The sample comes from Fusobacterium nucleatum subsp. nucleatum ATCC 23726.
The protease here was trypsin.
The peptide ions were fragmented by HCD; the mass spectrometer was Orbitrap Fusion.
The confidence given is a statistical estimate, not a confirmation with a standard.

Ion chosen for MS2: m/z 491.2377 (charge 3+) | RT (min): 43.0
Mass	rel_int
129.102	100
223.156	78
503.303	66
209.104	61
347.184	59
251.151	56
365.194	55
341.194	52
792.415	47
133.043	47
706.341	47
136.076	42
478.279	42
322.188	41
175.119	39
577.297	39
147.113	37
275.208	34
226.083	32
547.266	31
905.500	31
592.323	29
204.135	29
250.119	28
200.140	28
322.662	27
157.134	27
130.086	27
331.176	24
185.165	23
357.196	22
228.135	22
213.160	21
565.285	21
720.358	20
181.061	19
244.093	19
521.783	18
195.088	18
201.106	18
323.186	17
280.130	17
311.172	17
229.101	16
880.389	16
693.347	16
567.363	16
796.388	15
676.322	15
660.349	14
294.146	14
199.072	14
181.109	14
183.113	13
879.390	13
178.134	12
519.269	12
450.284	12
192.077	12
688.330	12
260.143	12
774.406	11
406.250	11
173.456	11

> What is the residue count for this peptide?
12 residues in total.

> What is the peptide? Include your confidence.
HINLNC[+57.0215]GC[+57.0215]PMKK
Confidence: 99%

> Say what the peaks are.
| m/z | ion |
|---|---|
| 129.102 | y1-H2O |
| 130.086 | y1-NH3 |
| 133.043 | Imm-C(cam) |
| 147.113 | y1 |
| 223.156 | a2 |
| 251.151 | b2 |
| 275.208 | y2 |
| 347.184 | b3-H2O |
| 357.196 | PMK internal |
| 365.194 | b3 |
| 406.250 | y3 |
| 450.284 | a4 |
| 478.279 | b4 |
| 503.303 | y4 |
| 592.323 | b5 |
| 720.358 | y6 |
| 880.389 | y7 |
Probable second peptide in the scan: ENIAHIVQSHHGK [z=3] - y2 204.135, b2 244.093, y3 341.194, y5 565.285, y6 693.347, y7 792.415, y8 905.500